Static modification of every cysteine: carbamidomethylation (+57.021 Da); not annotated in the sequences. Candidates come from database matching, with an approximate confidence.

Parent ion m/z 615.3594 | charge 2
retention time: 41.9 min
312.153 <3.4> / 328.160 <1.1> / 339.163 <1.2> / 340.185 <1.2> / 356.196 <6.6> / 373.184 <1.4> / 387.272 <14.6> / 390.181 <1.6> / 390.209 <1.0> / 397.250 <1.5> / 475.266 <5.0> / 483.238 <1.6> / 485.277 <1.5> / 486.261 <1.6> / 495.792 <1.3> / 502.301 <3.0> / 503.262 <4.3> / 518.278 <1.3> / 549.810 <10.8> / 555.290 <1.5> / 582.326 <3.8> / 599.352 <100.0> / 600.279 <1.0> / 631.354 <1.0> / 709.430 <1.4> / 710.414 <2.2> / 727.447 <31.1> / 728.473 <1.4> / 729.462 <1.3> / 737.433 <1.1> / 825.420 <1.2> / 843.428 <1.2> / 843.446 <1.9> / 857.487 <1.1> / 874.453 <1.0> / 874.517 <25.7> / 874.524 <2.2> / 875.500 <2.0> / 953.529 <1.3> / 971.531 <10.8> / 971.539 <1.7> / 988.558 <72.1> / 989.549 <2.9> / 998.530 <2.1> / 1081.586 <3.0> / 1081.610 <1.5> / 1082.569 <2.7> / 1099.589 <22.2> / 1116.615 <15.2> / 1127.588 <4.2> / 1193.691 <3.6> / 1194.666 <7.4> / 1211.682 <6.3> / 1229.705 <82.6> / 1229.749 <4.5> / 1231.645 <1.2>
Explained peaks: {"312.153": "PDV internal", "339.163": "b3-NH3", "356.196": "b3", "387.272": "y3", "475.266": "a4", "485.277": "y4-NH3", "502.301": "y4", "503.262": "b4", "549.810": "y9-H2O++", "582.326": "y5-NH3", "599.352": "y5", "631.354": "b5", "709.430": "y6-H2O", "710.414": "y6-NH3", "727.447": "y6", "825.420": "b7-H2O", "843.428": "b7", "857.487": "y7-NH3", "874.517": "y7", "971.531": "y8-NH3", "988.558": "y8", "1099.589": "y9-NH3", "1116.615": "y9", "1229.705": "precursor"}
Best candidate: LQNFKPDVIR
ID confidence: 99%
PTMs: none
Molecular formula: C56H92N16O15
Mass error: +9.3 ppm
Bonds covered: 7 of 9
Neutral mass: 1228.704 Da
Peptide ends: one end was not made by the enzyme

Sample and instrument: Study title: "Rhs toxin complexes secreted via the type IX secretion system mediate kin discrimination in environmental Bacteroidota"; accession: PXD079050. Origin (species): Chryseobacterium nematophagum. Experimental condition: material: culture supernatant (secreted proteins); time: overnight culture; extract: TCA precipitation. Protein cleavage by trypsin. Measurements were performed with timsTOF HT as the instrument.